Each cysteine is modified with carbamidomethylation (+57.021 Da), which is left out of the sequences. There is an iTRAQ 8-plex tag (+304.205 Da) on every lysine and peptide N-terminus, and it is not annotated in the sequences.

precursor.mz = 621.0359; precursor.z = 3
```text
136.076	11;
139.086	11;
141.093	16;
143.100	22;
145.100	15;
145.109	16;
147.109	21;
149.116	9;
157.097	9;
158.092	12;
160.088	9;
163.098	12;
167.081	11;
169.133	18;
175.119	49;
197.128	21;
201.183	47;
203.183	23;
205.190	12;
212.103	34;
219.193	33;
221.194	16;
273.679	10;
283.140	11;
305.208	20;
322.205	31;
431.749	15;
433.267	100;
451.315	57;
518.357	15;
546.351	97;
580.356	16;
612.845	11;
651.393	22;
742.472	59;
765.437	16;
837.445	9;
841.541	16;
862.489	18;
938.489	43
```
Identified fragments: 169.133 (int PV-CO); 197.128 (int PV); 212.103 (int PN); 283.140 (int PNA); 305.208 (intact tag); 431.749 (y5++); 433.267 (b1); 451.315 (y1); 518.357 (a2); 546.351 (b2); 580.356 (y2); 651.393 (y3); 742.472 (b4); 765.437 (y4); 841.541 (b5); 862.489 (y5)
Call: QIPVVASPNAEK, 0.99
Modifications: only the fixed ones
Share of listed intensity explained: 54%
Cleavages seen: 9 of 11
From protein: Zn-dependent hydrolase (MAE_15230, B0JV11)
Location: 77-88
Measured neutral mass: 1860.086 Da
Order not shown by the fragments: P3-V4, A6-S7

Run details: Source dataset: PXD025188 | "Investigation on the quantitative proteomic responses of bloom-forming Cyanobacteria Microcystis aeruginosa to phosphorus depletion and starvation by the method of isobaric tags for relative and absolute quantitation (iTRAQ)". Sample from Microcystis aeruginosa. Recorded for this sample: strain: FACHB-905; material: cells; medium: BG-11 with varied phosphorus; time: 7 days; mixed conditions: phosphorus 5.4 mg/L (2 replicates), 0.054 mg/L (3 replicates), 0 mg/L (3 replicates); fraction: SCX fraction 5. The proteins underwent trypsin digestion. Instrument used: Q Exactive HF. Fragmentation used: HCD.